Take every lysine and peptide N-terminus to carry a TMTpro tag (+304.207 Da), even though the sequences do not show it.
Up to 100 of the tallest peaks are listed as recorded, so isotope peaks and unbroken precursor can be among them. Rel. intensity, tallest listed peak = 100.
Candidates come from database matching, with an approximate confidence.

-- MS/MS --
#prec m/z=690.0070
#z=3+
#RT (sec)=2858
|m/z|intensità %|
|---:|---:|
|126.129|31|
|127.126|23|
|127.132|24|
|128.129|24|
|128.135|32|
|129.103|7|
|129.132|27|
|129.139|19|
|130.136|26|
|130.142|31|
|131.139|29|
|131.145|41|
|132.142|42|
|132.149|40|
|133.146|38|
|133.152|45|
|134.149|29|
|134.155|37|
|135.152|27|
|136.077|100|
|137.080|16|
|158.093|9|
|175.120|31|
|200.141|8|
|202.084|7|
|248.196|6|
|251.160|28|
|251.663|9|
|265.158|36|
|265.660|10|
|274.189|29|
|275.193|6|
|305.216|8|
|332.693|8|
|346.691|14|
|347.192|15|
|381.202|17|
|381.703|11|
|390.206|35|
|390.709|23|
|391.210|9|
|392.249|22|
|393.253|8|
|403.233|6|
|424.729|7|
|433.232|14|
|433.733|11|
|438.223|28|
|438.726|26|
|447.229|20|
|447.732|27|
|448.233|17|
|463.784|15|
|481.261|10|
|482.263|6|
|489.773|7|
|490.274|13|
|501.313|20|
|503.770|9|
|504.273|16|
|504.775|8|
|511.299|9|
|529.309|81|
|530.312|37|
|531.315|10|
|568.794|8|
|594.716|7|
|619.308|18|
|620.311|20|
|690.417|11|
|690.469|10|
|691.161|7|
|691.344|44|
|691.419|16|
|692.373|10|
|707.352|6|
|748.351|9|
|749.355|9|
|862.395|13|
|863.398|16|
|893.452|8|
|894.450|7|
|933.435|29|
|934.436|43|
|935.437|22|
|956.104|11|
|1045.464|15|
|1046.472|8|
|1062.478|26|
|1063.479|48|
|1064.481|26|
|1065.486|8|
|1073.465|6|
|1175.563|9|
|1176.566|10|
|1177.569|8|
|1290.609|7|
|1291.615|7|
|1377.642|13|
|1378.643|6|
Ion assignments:
* 175.120 = y(1)
* 274.189 = y(2)
* 403.233 = y(3)
* 619.308 = y(5)
* 748.351 = y(6)
* 862.395 = y(7)
* 933.435 = y(8)
* 1062.478 = y(9)
* 1175.563 = y(10)
* 392.249 = b(1)
* 529.309 = b(2)
* 265.158 = b(2)++
* 692.373 = b(3)
* 346.691 = b(3)++
* 390.206 = b(4)++
* 893.452 = b(5)
* 447.229 = b(5)++
* 503.770 = b(6)++
* 158.093 = y(1)-NH3
* 511.299 = b(2)-H2O
* 381.202 = b(4)-H2O++
* 438.223 = b(5)-H2O++
* 501.313 = a(2)
* 202.084 = SN internal
* 136.077 = Y immonium
* 305.216 = tag ion
* 126.129 = tag reporter
* 127.126 = tag reporter
* 127.132 = tag reporter
* 128.129 = tag reporter
* 128.135 = tag reporter
* 129.132 = tag reporter
* 129.139 = tag reporter
* 130.136 = tag reporter
* 130.142 = tag reporter
* 131.139 = tag reporter
* 131.145 = tag reporter
* 132.142 = tag reporter
* 132.149 = tag reporter
* 133.146 = tag reporter
* 133.152 = tag reporter
* 134.149 = tag reporter
* 134.155 = tag reporter
* 135.152 = tag reporter
* 137.080 = Y immonium iso1
* 265.660 = b(2)++ iso1
* 275.193 = y(2) iso1
* 381.703 = b(4)-H2O++ iso1
* 390.709 = b(4)++ iso1
* 391.210 = b(4)++ iso2
* 393.253 = b(1) iso1
* 438.726 = b(5)-H2O++ iso1
* 530.312 = b(2) iso1
* 531.315 = b(2) iso2
* 894.450 = b(5) iso1
* 1176.566 = y(10) iso1
* 1177.569 = y(10) iso2
Possible identities:
* SHYSNIEANESEEVR (99%)
Modifications: only the fixed ones
Calculated mass: 2066.9830 Da
Matched intensity: 69%
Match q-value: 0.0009
Species: Mus musculus
Order taken from the database: S11-E12

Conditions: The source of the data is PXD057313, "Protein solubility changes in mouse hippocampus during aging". The sample originates from Mus musculus. Experimental condition: run type: fraction series; material: hippocampus; fraction: 14. enzyme=trypsin. These are HCD spectra acquired on Orbitrap Exploris 480.